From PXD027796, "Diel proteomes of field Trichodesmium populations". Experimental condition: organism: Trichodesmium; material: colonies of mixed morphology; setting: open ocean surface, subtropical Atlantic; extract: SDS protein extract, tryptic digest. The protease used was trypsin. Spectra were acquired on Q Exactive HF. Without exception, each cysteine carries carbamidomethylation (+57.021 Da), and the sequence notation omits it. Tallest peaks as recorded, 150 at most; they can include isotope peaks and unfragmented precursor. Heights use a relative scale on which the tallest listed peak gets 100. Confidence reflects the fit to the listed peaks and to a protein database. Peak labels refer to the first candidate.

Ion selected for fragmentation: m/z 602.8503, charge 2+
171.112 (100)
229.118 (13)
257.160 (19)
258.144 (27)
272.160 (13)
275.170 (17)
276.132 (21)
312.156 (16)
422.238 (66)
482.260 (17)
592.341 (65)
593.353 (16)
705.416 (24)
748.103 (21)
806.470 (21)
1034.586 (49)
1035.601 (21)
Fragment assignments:
- y2 +QK, 275.170
- y3 +F, 422.238
- y5 +GL, 592.341
- y6 +L, 705.416
- y7 +T, 806.470
- y9 +LD, 1034.586
- b2 +AV, 171.112
- y2-H2O, 257.160
- y2-NH3, 258.144
- b5-H2O, 482.260
- LD internal, 229.118
- TLG internal, 272.160
- FQ internal, 276.132
Candidate sequences:
* AVLDTLGLFQK	confident, 99%
Modified residues: none; Chemical formula: C56H93N13O16; Precursor mass error: -0.2 ppm; Share of listed intensity explained: 86%; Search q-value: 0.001; Measured neutral mass: 1203.686 Da; Stretches of unproven order: A1-V2, L3-D4, G7-L8, Q10-K11